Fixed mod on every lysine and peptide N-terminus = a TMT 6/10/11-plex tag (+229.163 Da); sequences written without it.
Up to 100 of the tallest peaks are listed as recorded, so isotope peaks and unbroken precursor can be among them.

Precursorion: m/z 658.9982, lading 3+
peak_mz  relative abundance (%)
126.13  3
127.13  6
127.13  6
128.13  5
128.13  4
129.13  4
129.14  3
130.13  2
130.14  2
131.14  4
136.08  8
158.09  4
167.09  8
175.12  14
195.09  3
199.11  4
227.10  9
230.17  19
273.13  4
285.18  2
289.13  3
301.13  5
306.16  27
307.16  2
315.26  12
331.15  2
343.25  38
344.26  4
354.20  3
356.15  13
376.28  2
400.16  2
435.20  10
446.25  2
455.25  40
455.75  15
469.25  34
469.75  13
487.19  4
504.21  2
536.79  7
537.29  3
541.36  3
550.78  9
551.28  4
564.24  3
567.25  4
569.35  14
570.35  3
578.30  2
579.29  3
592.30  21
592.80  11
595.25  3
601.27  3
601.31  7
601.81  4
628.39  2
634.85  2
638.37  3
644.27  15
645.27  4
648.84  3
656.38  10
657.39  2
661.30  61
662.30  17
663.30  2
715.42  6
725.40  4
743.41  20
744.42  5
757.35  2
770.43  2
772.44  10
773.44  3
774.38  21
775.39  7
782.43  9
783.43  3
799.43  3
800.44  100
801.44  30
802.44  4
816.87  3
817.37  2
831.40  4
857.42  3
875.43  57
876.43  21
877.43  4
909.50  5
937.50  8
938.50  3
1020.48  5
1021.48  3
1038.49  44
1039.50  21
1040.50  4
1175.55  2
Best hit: LPESSGHYTLPEEMR
Certainty: very strong
Chemical formula: C83[13C]4H136N21[15N]O28S
Theoretical neutral mass: 1973.9720 Da
Precursor mass error: +0.4 ppm
Matched intensity: 90%
Cleavages seen: 13 of 14
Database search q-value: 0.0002
Order taken from the database: P2-E3
Fragment assignments: [(175.12, "y1 +R"), (306.16, "y2 +M"), (435.20, "y3 +E"), (564.24, "y4 +E"), (661.30, "y5 +P"), (331.15, "y5^2"), (774.38, "y6 +L"), (875.43, "y7 +T"), (1038.49, "y8 +Y"), (1175.55, "y9 +H"), (816.87, "y14^2"), (343.25, "b1 +L"), (569.35, "b3 +PE"), (656.38, "b4 +S"), (743.41, "b5 +S"), (800.44, "b6 +G"), (937.50, "b7 +H"), (469.25, "b7^2"), (550.78, "b8^2 +Y"), (601.31, "b9^2 +T"), (158.09, "y1-NH3"), (289.13, "y2-NH3"), (644.27, "y5-NH3"), (757.35, "y6-NH3"), (857.42, "y7-H2O"), (1020.48, "y8-H2O"), (638.37, "b4-H2O"), (725.40, "b5-H2O"), (782.43, "b6-H2O"), (592.30, "b9-H2O^2"), (648.84, "b10-H2O^2"), (315.26, "a1"), (541.36, "a3"), (628.39, "a4"), (715.42, "a5"), (772.44, "a6"), (909.50, "a7"), (167.09, "GH-CO internal"), (195.09, "GH internal"), (199.11, "PE-CO internal"), (227.10, "PE internal"), (273.13, "HY-CO internal"), (301.13, "HY internal"), (356.15, "PEE internal"), (487.19, "PEEM internal"), (595.25, "PESSGH internal"), (136.08, "imm. Y"), (230.17, "cleaved tag"), (126.13, "tag reporter"), (127.13, "tag reporter"), (127.13, "tag reporter"), (128.13, "tag reporter"), (128.13, "tag reporter"), (129.13, "tag reporter"), (129.14, "tag reporter"), (130.13, "tag reporter"), (130.14, "tag reporter"), (131.14, "tag reporter"), (307.16, "y2 isotope"), (344.26, "b1 isotope"), (469.75, "b7^2 isotope"), (551.28, "b8^2 isotope"), (570.35, "b3 isotope"), (592.80, "b9-H2O^2 isotope"), (601.81, "b9^2 isotope"), (645.27, "y5-NH3 isotope"), (657.39, "b4 isotope"), (662.30, "y5 isotope"), (663.30, "y5 2nd isotope"), (744.42, "b5 isotope"), (773.44, "a6 isotope"), (775.39, "y6 isotope"), (783.43, "b6-H2O isotope"), (801.44, "b6 isotope"), (802.44, "b6 2nd isotope"), (817.37, "y14^2 isotope"), (876.43, "y7 isotope"), (877.43, "y7 2nd isotope"), (938.50, "b7 isotope"), (1021.48, "y8-H2O isotope"), (1039.50, "y8 isotope"), (1040.50, "y8 2nd isotope")]

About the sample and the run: The biological source of the sample is Drosophila melanogaster. Sample conditions: run type: fraction series; strain: w1118; material: thorax (skeletal muscle), male; mixed conditions: age 1 week and 8 weeks; fraction: 12. Cleavage enzyme: trypsin. Fragmentation was carried out by HCD, with Orbitrap Fusion as the instrument.